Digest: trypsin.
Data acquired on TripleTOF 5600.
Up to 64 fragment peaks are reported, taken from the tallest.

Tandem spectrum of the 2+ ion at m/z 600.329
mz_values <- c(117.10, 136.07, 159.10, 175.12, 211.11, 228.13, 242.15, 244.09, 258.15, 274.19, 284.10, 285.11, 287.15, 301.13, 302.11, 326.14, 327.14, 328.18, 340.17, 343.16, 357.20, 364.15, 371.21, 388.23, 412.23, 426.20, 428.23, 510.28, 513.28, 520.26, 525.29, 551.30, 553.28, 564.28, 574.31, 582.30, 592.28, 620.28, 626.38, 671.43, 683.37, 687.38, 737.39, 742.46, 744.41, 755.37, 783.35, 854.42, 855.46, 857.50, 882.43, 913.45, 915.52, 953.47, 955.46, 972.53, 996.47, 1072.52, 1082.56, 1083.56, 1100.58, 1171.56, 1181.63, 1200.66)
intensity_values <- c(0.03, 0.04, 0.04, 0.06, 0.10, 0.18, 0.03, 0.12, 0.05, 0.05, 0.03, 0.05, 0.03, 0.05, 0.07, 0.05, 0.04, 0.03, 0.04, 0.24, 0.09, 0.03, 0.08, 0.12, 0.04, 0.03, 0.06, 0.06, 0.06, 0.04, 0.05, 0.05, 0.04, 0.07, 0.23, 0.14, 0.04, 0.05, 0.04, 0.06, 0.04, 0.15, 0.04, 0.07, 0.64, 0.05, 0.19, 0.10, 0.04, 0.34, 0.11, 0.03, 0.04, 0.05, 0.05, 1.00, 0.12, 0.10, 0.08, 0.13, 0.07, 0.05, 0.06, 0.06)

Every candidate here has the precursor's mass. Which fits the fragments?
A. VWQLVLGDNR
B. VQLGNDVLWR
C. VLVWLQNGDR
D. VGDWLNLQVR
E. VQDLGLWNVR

VQDLGLWNVR, choice E.

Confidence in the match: firm, 99%
Identified fragments:
211.11: b2-NH3
228.13: b2
244.09: int QD
274.19: y2
301.13: int WN
343.16: b3
371.21: y3-NH3
388.23: y3
513.28: int LWNV
574.31: y4
687.38: y5
744.41: y6
857.50: y7
972.53: y8
1082.56: y9-H2O
1083.56: y9-NH3
1100.58: y9